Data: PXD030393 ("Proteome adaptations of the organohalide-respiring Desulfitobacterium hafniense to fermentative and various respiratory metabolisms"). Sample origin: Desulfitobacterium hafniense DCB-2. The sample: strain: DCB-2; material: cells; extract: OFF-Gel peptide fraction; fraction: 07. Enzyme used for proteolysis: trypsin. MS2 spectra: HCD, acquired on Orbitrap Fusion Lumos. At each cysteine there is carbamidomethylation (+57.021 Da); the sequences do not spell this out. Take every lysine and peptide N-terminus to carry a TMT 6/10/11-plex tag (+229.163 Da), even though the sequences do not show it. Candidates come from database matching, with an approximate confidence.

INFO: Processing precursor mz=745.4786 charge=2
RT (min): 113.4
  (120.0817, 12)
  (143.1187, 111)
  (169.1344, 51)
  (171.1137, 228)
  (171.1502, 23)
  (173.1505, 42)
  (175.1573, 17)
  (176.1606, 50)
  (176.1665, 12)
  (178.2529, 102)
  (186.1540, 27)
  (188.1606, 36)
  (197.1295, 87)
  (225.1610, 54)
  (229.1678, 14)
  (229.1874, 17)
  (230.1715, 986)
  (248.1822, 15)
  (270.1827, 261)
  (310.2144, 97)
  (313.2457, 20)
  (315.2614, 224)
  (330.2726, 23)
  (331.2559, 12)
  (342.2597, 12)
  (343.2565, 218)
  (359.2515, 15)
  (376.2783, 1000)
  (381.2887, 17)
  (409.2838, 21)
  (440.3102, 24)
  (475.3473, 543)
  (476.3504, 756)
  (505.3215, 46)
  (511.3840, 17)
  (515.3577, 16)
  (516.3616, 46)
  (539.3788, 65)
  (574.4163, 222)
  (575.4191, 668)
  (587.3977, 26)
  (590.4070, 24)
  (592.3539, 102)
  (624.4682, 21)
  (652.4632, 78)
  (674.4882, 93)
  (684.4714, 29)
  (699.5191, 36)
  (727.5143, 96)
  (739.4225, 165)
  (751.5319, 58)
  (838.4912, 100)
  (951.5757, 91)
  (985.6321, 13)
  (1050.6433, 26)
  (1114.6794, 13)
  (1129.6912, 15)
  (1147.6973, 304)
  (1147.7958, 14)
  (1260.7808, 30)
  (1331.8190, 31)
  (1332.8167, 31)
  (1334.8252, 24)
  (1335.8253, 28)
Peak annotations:
* 120.0817 = imm F
* 230.1715 = whole tag
* 310.2144 = internal PVL
* 315.2614 = a1
* 343.2565 = b1
* 359.2515 = y1-17
* 376.2783 = y1
* 409.2838 = internal PVLV
* 440.3102 = b2
* 505.3215 = y2
* 511.3840 = a3
* 539.3788 = b3
* 592.3539 = y3
* 624.4682 = a4
* 652.4632 = b4
* 739.4225 = y4
* 751.5319 = b5
* 838.4912 = y5
* 951.5757 = y6
* 985.6321 = b7
* 1050.6433 = y7
* 1114.6794 = b8
* 1129.6912 = y8-18
* 1147.6973 = y8
Candidate: LPVLVFSEK
Estimated confidence: almost certain
Other possibilities: none
Modified residues: only the fixed ones | Monoisotopic mass: 1488.9321 Da | Intensity explained: 48% | Bonds covered: 8 of 8 | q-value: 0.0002 | Residues whose order the peaks leave open: none